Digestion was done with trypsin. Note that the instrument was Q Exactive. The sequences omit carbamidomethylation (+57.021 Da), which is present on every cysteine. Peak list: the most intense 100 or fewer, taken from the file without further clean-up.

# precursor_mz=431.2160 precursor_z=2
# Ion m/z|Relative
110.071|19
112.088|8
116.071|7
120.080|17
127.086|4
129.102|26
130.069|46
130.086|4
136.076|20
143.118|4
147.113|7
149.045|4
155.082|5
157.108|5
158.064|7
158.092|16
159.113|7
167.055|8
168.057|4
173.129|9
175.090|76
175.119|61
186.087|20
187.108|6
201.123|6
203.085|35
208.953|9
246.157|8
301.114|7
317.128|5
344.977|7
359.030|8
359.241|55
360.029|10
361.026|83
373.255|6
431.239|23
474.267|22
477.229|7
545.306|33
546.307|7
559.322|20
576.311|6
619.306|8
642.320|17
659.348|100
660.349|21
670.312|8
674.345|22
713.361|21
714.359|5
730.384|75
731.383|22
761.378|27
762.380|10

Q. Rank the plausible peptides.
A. MANADLAR (99%)

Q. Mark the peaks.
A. 175.119 = y(1) | 246.157 = y(2) | 359.241 = y(3) | 474.267 = y(4) | 545.306 = y(5) | 659.348 = y(6) | 730.384 = y(7) | 203.085 = b(2) | 317.128 = b(3) | 157.108 = y(1)-18 | 158.092 = y(1)-17 | 642.320 = y(6)-17 | 713.361 = y(7)-17 | 175.090 = a(2) | 186.087 = int AN | 301.114 = int NAD | 112.088 = immonium R-17 | 546.307 = y(5) iso1 | 660.349 = y(6) iso1 | 714.359 = y(7)-17 iso1 | 731.383 = y(7) iso1
Probable second peptide in the scan: VSDADVVR, charge 2, m/z 430.73; its peaks: 187.108 = b(2) | 373.255 = y(3) | 559.322 = y(5) | 674.345 = y(6) | 761.378 = y(7)